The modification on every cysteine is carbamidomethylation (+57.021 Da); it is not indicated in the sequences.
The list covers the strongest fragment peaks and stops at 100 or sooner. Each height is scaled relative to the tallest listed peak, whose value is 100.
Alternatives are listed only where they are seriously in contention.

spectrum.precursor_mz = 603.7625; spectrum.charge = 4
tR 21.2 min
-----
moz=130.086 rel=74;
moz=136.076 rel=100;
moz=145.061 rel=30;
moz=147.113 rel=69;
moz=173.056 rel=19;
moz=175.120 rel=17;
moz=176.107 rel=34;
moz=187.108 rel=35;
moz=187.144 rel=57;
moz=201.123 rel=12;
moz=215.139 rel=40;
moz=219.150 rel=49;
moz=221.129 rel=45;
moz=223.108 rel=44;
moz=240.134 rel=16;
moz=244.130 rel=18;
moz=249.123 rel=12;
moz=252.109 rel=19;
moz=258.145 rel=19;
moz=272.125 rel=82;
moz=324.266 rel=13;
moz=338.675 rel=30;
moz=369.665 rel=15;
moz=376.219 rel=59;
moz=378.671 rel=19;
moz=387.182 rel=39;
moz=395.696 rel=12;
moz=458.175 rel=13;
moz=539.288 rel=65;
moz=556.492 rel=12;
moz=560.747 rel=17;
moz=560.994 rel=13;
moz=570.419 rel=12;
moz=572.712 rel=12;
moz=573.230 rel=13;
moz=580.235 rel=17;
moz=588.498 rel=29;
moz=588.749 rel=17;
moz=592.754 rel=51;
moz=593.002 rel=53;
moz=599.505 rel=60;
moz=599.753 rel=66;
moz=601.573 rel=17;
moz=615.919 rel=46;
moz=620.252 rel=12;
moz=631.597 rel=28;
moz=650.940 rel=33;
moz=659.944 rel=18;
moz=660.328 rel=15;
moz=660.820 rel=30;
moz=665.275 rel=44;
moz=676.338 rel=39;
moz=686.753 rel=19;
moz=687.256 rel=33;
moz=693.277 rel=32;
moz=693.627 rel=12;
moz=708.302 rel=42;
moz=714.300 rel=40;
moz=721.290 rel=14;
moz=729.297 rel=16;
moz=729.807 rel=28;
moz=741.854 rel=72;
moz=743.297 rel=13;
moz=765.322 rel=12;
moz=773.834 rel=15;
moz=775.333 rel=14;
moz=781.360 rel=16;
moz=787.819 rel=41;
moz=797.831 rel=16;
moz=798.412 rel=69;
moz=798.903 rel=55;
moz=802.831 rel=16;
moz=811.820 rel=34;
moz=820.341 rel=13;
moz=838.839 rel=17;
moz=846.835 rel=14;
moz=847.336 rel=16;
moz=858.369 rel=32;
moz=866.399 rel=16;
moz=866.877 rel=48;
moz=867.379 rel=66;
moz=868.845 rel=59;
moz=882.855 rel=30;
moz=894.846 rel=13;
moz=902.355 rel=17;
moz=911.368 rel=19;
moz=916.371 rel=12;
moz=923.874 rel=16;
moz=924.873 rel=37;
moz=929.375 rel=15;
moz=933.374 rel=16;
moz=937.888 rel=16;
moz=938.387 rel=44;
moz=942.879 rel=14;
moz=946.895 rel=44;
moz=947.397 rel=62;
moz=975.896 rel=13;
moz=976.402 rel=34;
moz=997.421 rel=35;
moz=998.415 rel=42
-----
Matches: {"GDVFTCSVMHEALHNHYTQK and a potassium ion in place of a proton (+37.956 Da), position not fixed by the fragments": "90%"}
Precursor neutral mass: 2411.021 Da
Explained peaks:
130.086	y(1)-NH3
136.076	imm. Y
145.061	a(2)
147.113	y(1)
173.056	b(2)
187.108	SV internal
221.129	FT-CO internal
244.130	a(3)
249.123	FT internal
252.109	HN internal
258.145	y(2)-NH3
272.125	b(3)
338.675	y(5)(2+)
376.219	y(3)
387.182	y(6)-NH3(2+)
395.696	y(6)(2+)
539.288	y(4)
560.747	y(18)(4+)
560.994	y(18)(4+) 13C
599.505	parent-NH3(4+)
599.753	parent-NH3(4+) 13C
631.597	y(15)(3+)
665.275	y(16)(3+)
676.338	y(5)
686.753	b(12)(2+)
708.302	y(11)(2+)
714.300	y(17)(3+)
743.297	b(13)(2+)
765.322	y(12)-NH3(2+)
773.834	y(12)(2+)
802.831	b(14)-H2O(2+)
811.820	b(14)(2+)
858.369	y(14)-NH3(2+)
866.877	y(14)(2+)
867.379	y(14)(2+) 13C
868.845	b(15)(2+)
937.888	y(15)-H2O(2+)
938.387	y(15)-NH3(2+)
946.895	y(15)(2+)
947.397	y(15)(2+) 13C
997.421	b(9)

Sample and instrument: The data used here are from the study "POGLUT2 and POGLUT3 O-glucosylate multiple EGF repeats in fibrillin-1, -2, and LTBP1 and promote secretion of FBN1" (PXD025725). The sample was obtained from Homo sapiens. Sample details: strain: primary dermal fibroblasts; material: FBN1 immunoprecipitated from conditioned medium; protein: endogenous full-length FBN1. The protein sample was treated with trypsin for digestion. Acquisition: HCD on Q Exactive.